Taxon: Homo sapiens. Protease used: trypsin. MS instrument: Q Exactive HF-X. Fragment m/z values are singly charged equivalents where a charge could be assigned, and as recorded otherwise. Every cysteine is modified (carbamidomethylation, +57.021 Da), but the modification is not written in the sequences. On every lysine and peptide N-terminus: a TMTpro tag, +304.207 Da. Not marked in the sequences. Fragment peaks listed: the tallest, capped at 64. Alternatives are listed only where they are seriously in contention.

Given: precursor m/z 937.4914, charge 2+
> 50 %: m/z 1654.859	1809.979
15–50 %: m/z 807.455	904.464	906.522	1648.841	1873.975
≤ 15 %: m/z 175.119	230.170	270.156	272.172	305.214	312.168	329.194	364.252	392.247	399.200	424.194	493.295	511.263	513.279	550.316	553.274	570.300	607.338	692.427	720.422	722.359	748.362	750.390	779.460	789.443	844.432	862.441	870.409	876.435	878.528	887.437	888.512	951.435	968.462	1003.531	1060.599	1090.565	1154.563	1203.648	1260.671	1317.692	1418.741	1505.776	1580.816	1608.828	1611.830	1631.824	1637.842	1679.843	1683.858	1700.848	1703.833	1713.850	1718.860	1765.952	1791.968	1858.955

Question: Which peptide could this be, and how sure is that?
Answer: STGGISVPGPM[+15.9949]GPSGPR 99%

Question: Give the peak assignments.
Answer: 175.119 = y_1 | 272.172 = y_2 | 329.194 = y_3 | 513.279 = y_5 | 570.300 = y_6 | 968.462 = y_10 | 1154.563 = y_12 | 392.247 = b_1 | 493.295 = b_2 | 550.316 = b_3 | 607.338 = b_4 | 720.422 = b_5 | 807.455 = b_6 | 906.522 = b_7 | 1060.599 = b_9 | 312.168 = y_3-17 | 399.200 = y_4-17 | 553.274 = y_6-17 | 750.390 = y_8-64 | 904.464 = y_10-64 | 951.435 = y_10-17 | 1003.531 = y_11-64 | 1090.565 = y_12-64 | 1203.648 = y_13-64 | 1260.671 = y_14-64 | 1317.692 = y_15-64 | 1418.741 = y_16-64 | 789.443 = b_6-18 | 888.512 = b_7-18 | 364.252 = a_1 | 692.427 = a_5 | 779.460 = a_6 | 878.528 = a_7 | 1873.975 = precursor | 305.214 = whole tag

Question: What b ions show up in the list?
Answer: b1, b2, b3, b4, b5, b6, b7 and b9.

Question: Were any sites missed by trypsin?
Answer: No site was missed.

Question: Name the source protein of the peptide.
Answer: Collagen alpha-1(I) chain (COL1A1, P02452), residues 171 to 187.

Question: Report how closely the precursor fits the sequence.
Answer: By calculation the m/z is 937.4917, which means an error of -0.3 ppm.